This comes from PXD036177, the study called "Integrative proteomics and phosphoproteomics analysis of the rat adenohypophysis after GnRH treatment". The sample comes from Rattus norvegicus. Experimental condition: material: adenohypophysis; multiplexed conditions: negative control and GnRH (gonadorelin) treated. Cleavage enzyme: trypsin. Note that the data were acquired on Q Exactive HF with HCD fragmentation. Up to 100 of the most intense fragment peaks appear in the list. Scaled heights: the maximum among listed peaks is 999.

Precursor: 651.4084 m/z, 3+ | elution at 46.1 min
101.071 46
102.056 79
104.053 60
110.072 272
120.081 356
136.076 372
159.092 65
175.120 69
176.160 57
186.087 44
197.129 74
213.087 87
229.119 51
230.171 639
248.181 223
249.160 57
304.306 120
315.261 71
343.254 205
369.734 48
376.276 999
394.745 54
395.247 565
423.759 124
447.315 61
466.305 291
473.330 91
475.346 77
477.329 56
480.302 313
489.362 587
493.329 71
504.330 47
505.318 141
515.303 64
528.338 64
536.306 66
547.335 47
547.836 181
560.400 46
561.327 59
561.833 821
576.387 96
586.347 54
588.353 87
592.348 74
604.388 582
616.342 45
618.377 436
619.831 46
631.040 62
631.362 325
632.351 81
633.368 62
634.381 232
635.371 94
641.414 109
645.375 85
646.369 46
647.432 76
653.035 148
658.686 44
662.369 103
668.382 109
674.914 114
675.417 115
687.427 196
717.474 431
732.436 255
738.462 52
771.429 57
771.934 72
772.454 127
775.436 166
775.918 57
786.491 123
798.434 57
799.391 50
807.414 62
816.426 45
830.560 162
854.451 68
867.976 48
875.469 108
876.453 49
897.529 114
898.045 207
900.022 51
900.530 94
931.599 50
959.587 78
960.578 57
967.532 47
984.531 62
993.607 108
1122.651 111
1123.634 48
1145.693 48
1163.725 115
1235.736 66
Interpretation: [TMT6plex]-K[TMT6plex]SDGIYIIN[Deamidated]LK[TMT6plex] - near certain
Modifications: a TMT 6/10/11-plex tag on the N-terminus, a TMT 6/10/11-plex tag on K1, deamidation on N9 and a TMT 6/10/11-plex tag on K11
Elemental formula: C82[13C]12H157N16[15N]3O24
Calculated mass: 1951.1962 Da
Error: +3.6 ppm
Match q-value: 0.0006
Neutral mass: 1951.203 Da
Assignments: y(1) at 376.28 | y(2) at 489.36 | y(3) at 604.39 | y(4) at 717.47 | y(5) at 830.56 | y(6) at 993.61 | y(8) at 1163.73 | b(3)²⁺ at 395.25 | b(4)²⁺ at 423.76 | b(5) at 959.59 | b(5)²⁺ at 480.30 | b(6) at 1122.65 | b(6)²⁺ at 561.83 | b(7) at 1235.74 | b(7)²⁺ at 618.38 | b(8)²⁺ at 674.91 | b(9)²⁺ at 732.44 | y(9)-NH3²⁺ at 631.36 | b(3)-NH3 at 772.45 | a(5) at 931.60 | int(IN[Deamidated]) at 229.12 | Y immonium at 136.08 | cleaved tag at 230.17 | b(8)²⁺ iso1 at 675.42